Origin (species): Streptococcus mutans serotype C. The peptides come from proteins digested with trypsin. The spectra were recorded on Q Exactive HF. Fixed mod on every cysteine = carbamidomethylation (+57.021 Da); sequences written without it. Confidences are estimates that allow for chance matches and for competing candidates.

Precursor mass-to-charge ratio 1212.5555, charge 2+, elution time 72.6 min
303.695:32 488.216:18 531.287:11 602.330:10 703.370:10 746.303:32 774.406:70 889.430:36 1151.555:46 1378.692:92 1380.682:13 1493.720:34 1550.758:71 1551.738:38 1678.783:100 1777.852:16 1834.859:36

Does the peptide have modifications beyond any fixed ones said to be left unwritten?
Yes. On the peptide: oxidation on M6 and deamidation on N12.

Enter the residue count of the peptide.
25 residues long.

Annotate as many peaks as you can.
531.287 → y(4)
602.330 → y(5) +A
703.370 → y(6) +T
774.406 → y(7) +A
889.430 → y(8) +D
1151.555 → y(10) +YV
1378.692 → y(13) +GAV
1493.720 → y(14) +N[+0.9840]
1550.758 → y(15) +G
1678.783 → y(17) +GA
1777.852 → y(18) +V
1834.859 → y(19) +G
746.303 → b(8)
488.216 → PSM[+15.9949]GV internal

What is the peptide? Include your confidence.
SGNPSM[+15.9949]GVGAGN[+0.9840]GAVYVDATANLER
Conf.: 98%

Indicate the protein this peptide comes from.
Aldehyde-alcohol dehydrogenase (adhE, A0AAX1K2M4), residues 216 to 240.

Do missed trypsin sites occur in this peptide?
Missed cleavages: none.